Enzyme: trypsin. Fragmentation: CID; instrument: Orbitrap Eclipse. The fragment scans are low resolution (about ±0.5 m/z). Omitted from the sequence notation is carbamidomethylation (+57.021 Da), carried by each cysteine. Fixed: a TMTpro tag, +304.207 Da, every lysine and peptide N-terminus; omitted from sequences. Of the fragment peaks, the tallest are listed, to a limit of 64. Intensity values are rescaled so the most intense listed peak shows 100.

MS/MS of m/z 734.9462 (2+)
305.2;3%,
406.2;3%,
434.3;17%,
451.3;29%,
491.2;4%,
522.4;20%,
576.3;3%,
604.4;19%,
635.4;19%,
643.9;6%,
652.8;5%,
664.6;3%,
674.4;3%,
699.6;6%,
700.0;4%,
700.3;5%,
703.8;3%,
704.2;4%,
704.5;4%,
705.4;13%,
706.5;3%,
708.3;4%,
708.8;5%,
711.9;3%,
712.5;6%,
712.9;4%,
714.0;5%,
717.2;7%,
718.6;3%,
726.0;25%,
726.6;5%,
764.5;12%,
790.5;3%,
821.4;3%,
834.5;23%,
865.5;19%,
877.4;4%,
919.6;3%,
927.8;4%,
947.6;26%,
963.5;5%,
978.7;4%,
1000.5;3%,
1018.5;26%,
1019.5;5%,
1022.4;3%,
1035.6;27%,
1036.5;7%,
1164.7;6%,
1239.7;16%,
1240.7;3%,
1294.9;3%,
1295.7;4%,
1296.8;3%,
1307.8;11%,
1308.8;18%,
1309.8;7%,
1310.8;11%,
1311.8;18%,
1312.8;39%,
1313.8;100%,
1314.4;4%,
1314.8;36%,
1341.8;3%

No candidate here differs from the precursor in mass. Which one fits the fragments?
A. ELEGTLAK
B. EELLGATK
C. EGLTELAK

C, that is, EGLTELAK. How many b and y ions match? 8 for A, 4 for B and 14 for C.

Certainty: 99%
Ion assignments: a1 = 406.2, b1 = 434.3, y1 = 451.3, b2 = 491.2, y2 = 522.4, a3 = 576.3, b3 = 604.4, y3 = 635.4, b4 = 705.4, b4 13C = 706.5, precursor-H2O++ = 726.0, y4 = 764.5, b5 = 834.5, y5 = 865.5, a6 = 919.6, b6 = 947.6, y6 = 978.7, b7 = 1018.5, b7 13C = 1019.5, y7 = 1035.6, y7 13C = 1036.5